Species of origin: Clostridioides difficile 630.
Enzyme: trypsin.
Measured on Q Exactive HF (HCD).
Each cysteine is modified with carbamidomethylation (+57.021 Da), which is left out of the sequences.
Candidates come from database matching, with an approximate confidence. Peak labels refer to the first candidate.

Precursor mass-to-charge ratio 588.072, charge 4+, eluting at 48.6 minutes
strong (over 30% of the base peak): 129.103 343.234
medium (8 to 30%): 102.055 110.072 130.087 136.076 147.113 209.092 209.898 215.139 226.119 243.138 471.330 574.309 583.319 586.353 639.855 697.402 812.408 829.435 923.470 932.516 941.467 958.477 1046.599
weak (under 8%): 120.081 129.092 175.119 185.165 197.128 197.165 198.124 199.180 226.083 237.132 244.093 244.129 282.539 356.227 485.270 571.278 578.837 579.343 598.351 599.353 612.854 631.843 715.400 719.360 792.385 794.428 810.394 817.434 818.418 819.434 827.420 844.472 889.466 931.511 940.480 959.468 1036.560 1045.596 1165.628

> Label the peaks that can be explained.
129.103 y1-H2O, 343.234 y3, 147.113 y1, 583.319 b10++, 110.072 imm. H, 130.087 y1-NH3, 958.477 y8, 829.435 y7, 102.055 imm. E, 226.119 b2-NH3, 243.138 b4++, 471.330 y4, 586.353 y5, 574.309 b10-H2O++, 639.855 b11++, 941.467 y8-NH3, 812.408 y7-NH3, 1036.560 b9, 715.400 y6, 818.418 y14-NH3++, 940.480 y8-H2O, 356.227 b3, 244.093 internal EN, 1165.628 b10, 485.270 b4, 244.129 internal DK, 197.128 internal PV, 226.083 internal EN-H2O, 598.351 b5, 237.132 internal VH

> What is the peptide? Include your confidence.
NKLEIVHTTEIIENEDKPVK (very high, 99%)

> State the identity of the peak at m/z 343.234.
The peak at m/z 343.234 comes from y3, that is, the last 3 residues (PVK), charge 1+.

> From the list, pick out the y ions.
y1, y3, y4, y5, y6, y7 and y8.

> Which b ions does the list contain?
b3, b4, b5, b9, b10 and b11.

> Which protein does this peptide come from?
Phosphate acyltransferase (plsX, Q18B41), residues 53 to 72.